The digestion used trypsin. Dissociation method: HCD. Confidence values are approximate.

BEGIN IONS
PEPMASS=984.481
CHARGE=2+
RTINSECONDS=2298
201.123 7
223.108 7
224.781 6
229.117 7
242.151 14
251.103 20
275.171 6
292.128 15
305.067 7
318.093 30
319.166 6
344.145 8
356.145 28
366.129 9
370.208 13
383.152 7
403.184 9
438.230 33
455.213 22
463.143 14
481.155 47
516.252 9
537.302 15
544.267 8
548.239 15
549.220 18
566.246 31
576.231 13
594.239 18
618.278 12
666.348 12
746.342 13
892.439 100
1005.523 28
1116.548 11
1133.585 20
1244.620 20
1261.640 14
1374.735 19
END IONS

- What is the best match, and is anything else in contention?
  {"YSDDILQQLPEEVYQK": "very high, 99%"}

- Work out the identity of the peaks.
  201.123 internal DI-CO, 223.108 a2, 229.117 internal DI, 242.151 internal LQ, 251.103 b2, 275.171 y2, 292.128 internal YQ, 318.093 internal SDD, 344.145 internal DDI, 356.145 internal PEE, 366.129 b3, 370.208 internal LQQ, 438.230 y3, 455.213 internal PEEV, 463.143 b4-H2O, 481.155 b4, 537.302 y4, 566.246 a5, 576.231 b5-H2O, 594.239 b5, 618.278 internal PEEVY, 666.348 y5, 892.439 y7, 1005.523 y8, 1116.548 y9-NH3, 1133.585 y9, 1244.620 y10-NH3, 1261.640 y10, 1374.735 y11

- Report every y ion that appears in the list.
  y2, y3, y4, y5, y7, y8, y9, y10 and y11.

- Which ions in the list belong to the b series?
  b2, b3, b4 and b5.

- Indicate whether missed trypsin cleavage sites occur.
  It has none.

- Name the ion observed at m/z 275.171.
  m/z 275.171 corresponds to y2, i.e. the last 2 residues (QK), charge 1+.